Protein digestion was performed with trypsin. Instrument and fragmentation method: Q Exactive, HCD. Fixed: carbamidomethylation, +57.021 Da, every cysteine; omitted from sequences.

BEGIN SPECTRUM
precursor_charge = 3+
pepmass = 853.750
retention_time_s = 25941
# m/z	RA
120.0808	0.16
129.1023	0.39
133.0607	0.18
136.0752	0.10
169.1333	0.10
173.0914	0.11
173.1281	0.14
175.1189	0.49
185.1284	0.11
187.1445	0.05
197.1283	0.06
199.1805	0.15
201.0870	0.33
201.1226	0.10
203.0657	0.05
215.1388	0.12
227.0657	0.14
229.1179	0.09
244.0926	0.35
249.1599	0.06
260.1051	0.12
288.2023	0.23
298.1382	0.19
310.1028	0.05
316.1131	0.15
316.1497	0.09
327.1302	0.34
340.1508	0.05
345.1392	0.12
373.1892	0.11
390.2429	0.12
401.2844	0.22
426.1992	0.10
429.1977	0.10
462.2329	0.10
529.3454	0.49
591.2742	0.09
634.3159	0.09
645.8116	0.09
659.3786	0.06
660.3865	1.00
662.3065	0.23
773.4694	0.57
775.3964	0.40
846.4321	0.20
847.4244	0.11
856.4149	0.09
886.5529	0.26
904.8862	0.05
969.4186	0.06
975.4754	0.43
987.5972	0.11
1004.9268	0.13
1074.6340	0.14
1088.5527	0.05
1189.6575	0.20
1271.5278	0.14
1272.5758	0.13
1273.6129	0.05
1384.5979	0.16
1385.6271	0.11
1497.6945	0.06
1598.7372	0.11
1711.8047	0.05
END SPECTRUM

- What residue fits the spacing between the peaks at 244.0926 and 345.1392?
  The observed gap, 101.0466, agrees with the residue mass of threonine (T), 101.0477.

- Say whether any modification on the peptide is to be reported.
  No reportable modification.

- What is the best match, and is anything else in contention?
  {"DQTVQYILTLIDDMFEEDKSR": "very strong, 99%"}

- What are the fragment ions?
  * 120.0808 = imm(F)
* 136.0752 = imm(Y)
* 175.1189 = y1
* 227.0657 = b2-NH3
* 244.0926 = b2
* 327.1302 = b3-H2O
* 345.1392 = b3
* 390.2429 = y3
* 426.1992 = b4-H2O
* 634.3159 = y5
* 847.4244 = y14-H2O^2+
* 856.4149 = y14^2+
* 1271.5278 = y10
* 1384.5979 = y11
* 1497.6945 = y12
* 1598.7372 = y13
* 1711.8047 = y14

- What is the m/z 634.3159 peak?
  m/z 634.3159 is due to y5, that is, the last 5 residues (EDKSR), charge 1+.

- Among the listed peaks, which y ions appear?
  y1, y3, y5, y10, y11, y12, y13 and y14.

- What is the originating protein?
  V-type proton ATPase subunit H (TRIADDRAFT_36227, B3S152, Trichoplax adhaerens), residues 69 to 89.

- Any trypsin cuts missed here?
  It contains 1, located after K19.